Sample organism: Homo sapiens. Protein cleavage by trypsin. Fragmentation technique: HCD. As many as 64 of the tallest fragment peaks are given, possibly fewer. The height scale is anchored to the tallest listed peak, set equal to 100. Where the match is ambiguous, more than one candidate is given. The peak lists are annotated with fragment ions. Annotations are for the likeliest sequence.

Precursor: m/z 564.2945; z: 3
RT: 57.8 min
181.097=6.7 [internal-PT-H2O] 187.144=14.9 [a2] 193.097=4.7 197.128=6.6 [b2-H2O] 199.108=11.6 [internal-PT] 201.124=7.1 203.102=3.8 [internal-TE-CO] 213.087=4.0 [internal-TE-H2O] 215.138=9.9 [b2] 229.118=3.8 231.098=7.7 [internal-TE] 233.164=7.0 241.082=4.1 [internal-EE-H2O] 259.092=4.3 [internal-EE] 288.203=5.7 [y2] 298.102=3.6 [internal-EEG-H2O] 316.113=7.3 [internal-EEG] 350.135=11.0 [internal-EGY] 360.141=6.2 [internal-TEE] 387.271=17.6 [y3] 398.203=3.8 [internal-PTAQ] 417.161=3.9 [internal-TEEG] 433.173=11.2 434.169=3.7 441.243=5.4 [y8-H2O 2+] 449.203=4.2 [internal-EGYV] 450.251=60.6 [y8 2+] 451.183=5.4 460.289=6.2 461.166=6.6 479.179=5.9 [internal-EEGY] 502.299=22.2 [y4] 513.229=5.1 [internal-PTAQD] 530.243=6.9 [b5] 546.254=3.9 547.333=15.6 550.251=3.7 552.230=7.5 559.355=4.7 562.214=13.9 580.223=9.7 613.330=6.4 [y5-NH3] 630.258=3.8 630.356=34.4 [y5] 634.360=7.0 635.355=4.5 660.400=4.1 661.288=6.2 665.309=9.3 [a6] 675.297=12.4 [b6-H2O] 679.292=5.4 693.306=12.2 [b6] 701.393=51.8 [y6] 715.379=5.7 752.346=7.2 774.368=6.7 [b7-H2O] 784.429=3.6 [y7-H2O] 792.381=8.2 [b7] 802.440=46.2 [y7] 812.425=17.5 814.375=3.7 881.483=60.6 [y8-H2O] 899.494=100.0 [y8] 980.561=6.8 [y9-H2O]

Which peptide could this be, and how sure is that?
* ITEEGYVPTAQDVLR (prob. 99%)